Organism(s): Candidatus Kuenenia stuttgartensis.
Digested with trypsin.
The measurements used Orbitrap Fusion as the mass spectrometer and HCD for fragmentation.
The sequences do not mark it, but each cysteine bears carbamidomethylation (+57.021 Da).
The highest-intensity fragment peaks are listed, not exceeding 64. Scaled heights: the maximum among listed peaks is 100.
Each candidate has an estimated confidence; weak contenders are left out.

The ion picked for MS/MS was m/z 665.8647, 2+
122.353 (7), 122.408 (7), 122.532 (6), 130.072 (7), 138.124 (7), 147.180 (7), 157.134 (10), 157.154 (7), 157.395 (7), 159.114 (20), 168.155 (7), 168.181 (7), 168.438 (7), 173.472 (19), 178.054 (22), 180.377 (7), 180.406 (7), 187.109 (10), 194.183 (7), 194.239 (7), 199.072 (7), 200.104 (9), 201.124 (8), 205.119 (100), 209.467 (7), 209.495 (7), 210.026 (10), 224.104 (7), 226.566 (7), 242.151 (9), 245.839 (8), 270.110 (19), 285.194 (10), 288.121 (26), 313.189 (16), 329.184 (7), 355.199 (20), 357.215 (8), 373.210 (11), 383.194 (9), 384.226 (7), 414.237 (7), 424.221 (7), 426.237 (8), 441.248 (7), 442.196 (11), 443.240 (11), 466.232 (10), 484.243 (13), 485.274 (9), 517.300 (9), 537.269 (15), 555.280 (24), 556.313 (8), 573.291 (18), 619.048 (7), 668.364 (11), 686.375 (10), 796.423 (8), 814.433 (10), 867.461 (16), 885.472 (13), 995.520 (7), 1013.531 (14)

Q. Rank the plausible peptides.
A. ESAITALQAAGLSV (high)

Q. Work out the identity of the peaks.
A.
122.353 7 ?
122.408 7 ?
122.532 6 ?
130.072 7 ?
138.124 7 ?
147.180 7 ?
157.134 10 ?
157.154 7 ?
157.395 7 ?
159.114 20 ?
168.155 7 ?
168.181 7 ?
168.438 7 ?
173.472 19 ?
178.054 22 ?
180.377 7 ?
180.406 7 ?
187.109 10 y(2)-H2O
194.183 7 ?
194.239 7 ?
199.072 7 b(2)-H2O
200.104 9 int(QA)
201.124 8 int(LS)
205.119 100 y(2)
209.467 7 ?
209.495 7 ?
210.026 10 ?
224.104 7 ?
226.566 7 ?
242.151 9 int(LQ)
245.839 8 ?
270.110 19 b(3)-H2O
285.194 10 ?
288.121 26 b(3)
313.189 16 int(ALQ)
329.184 7 int(AGLS)
355.199 20 ?
357.215 8 y(4)-H2O
373.210 11 int(SAIT)
383.194 9 b(4)-H2O
384.226 7 int(ALQA)
414.237 7 int(TALQ)
424.221 7 ?
426.237 8 ?
441.248 7 ?
442.196 11 ?
443.240 11 ?
466.232 10 ?
484.243 13 b(5)-H2O
485.274 9 ?
517.300 9 y(6)
537.269 15 ?
555.280 24 b(6)-H2O
556.313 8 ?
573.291 18 b(6)
619.048 7 ?
668.364 11 b(7)-H2O
686.375 10 b(7)
796.423 8 b(8)-H2O
814.433 10 b(8)
867.461 16 b(9)-H2O
885.472 13 b(9)
995.520 7 b(11)-H2O
1013.531 14 b(11)

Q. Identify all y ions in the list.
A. y2 and y6.

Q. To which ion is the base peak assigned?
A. The m/z 205.119 peak is y(2), meaning the last 2 residues (SV), charge 1+.

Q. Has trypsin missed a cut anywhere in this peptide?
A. No missed sites.

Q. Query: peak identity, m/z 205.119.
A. What appears at m/z 205.119 is y(2), namely the last 2 residues (SV), charge 1+.